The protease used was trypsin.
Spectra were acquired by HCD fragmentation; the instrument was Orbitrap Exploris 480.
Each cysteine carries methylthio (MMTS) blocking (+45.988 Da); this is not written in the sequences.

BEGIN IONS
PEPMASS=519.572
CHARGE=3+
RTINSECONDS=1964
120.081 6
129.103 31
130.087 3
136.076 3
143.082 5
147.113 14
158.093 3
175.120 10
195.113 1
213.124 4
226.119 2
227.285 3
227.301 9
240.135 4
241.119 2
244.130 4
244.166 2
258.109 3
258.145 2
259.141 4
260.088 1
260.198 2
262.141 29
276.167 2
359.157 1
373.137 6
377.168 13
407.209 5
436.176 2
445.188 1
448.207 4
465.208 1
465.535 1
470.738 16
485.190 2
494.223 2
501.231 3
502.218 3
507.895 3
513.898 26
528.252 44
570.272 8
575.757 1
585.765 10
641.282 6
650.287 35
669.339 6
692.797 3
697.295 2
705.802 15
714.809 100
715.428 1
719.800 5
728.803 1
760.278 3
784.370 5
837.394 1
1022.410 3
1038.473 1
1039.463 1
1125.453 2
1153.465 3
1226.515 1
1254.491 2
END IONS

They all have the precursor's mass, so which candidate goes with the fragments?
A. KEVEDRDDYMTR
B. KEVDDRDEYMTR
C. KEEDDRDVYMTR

C fits best.

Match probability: 99%
Ions assigned: {"immonium Y": 136.08, "y1-NH3": 158.09, "y1": 175.12, "b2-H2O": 240.14, "b2-NH3": 241.12, "b2": 258.15, "y2-NH3": 259.14, "y2": 276.17, "y3": 407.21, "b7-NH3++": 436.18, "y7++": 470.74, "b4-NH3": 485.19, "b8++": 494.22, "b4": 502.22, "p-NH3+++": 513.90, "y8++": 528.25, "y4": 570.27, "b9++": 575.76, "y9++": 585.77, "b10++": 641.28, "y10++": 650.29, "y5": 669.34, "y11-H2O++": 705.80, "y11++": 714.81, "y6": 784.37, "y8-NH3": 1038.47}